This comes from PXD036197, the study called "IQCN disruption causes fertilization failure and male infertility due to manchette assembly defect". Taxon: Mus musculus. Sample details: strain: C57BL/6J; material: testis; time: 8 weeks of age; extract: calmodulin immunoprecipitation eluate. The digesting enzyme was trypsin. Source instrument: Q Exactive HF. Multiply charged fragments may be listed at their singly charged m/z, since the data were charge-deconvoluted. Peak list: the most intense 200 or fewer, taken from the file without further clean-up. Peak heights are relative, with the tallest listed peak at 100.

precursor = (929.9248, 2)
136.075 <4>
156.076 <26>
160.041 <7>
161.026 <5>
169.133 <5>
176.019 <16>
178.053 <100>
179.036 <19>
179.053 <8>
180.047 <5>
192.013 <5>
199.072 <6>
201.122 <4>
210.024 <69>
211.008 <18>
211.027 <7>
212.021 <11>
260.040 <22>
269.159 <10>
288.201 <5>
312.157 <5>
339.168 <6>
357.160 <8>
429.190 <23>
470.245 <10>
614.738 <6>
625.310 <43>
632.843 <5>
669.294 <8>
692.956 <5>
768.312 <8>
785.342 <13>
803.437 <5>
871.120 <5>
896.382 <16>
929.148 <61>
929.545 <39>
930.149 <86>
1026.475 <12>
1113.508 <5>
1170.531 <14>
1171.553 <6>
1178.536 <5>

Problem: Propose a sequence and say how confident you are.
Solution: {"LSESSGQGSIQC(+57.02)PVC(+57.02)LH": "99%"}

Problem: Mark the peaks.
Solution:
ion	m/z
y5	625.310
y1	156.076
y3	429.190
y10	1170.531
y6	785.342
y8	1026.475
y2	269.159
int C(+57.02)PV	357.160
b3-H2O	312.157
y9	1113.508
b2	201.122

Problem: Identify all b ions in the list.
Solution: b2.

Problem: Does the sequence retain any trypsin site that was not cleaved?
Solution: No.